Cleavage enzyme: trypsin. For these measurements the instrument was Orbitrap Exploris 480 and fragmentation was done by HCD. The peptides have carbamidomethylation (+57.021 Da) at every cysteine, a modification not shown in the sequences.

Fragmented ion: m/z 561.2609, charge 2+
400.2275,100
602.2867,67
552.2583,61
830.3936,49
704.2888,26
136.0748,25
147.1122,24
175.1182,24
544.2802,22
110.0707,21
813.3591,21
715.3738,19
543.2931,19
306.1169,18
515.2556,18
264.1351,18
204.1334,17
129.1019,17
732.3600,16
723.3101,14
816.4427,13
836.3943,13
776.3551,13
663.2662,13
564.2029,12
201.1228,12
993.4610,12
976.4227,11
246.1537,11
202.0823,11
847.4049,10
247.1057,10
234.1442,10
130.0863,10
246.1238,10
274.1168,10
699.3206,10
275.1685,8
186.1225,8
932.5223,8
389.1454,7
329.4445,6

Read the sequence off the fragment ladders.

The precursor is at m/z 561.2609, its charge is 2+, and its neutral mass is 1120.507 Da.

In the y series, reading runs from the C-terminus and begins at water plus a proton (19.018):
y1 175.1182: +156.1004 = R
y3 400.2275: +225.1093 = a gap, perhaps P + Q
y4 515.2556: +115.0281 = D
y5 602.2867: +87.0311 = S
y6 715.3738: +113.0871 = L/I
y7 830.3936: +115.0198 = D
y8 993.4610: +163.0674 = Y
Step from the last y ion to MH+: 128.05 = Q

So far the sequence reads QYDLSD(225.1093 Da)R, with masses in place of the unread parts. Leu and Ile weigh the same, so both are written L.

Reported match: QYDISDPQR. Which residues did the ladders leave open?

- PQ: calculated 225.111, observed 225.1093
Peptide mass: 1120.515 Da (calculated).

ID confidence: 0.99
Peak labels:
y3: 400.2275
y5: 602.2867
precursor-H2O++: 552.2583
y7: 830.3936
b6-H2O: 704.2888
Y immonium: 136.0748
y1: 175.1182
y6: 715.3738
y4: 515.2556
a2: 264.1351
int(IS): 201.1228
y8: 993.4610
b2-H2O: 274.1168
b3-H2O: 389.1454